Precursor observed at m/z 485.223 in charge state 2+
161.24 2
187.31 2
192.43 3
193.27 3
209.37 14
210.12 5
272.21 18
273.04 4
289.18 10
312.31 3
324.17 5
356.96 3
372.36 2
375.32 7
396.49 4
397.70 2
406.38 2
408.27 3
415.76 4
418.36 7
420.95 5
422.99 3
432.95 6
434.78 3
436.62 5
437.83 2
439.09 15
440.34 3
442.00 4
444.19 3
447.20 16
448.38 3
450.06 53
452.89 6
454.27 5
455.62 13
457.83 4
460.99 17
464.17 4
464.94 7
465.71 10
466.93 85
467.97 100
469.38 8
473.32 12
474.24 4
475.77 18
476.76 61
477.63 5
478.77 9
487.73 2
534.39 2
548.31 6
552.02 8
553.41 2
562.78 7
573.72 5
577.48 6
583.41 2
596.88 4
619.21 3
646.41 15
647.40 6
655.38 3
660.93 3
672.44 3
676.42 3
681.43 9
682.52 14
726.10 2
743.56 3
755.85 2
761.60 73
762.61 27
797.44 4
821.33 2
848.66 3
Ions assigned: {"289.18": "y2 +NR", "418.36": "y3 +E", "646.41": "y5 +DI", "761.60": "y6 +D", "450.06": "y7++ +H", "209.37": "b2 +AH", "324.17": "b3 +D", "439.09": "b4 +D", "681.43": "b6 +IE", "272.21": "y2-NH3", "534.39": "b5-H2O", "647.40": "y5 isotope", "762.61": "y6 isotope"}
Putative peptide: AHDDIENR (99%)
Modified residues: none; Chemical formula: C38H60N14O16; Monoisotopic mass: 968.4312 Da; Bond coverage: 6 of 7; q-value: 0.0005; Neutral mass: 968.431 Da; Stretches of unproven order: N7-R8

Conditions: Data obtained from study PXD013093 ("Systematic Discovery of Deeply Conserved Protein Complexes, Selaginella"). organism=Selaginella moellendorffii. The sample: run type: fraction series; material: green tissue; extract: native protein extract, size exclusion chromatography; fraction: SEC fraction 23. Proteins were digested with trypsin. Data were collected on Orbitrap Fusion Lumos. Fragments were measured at unit resolution, so match them within 0.5 m/z.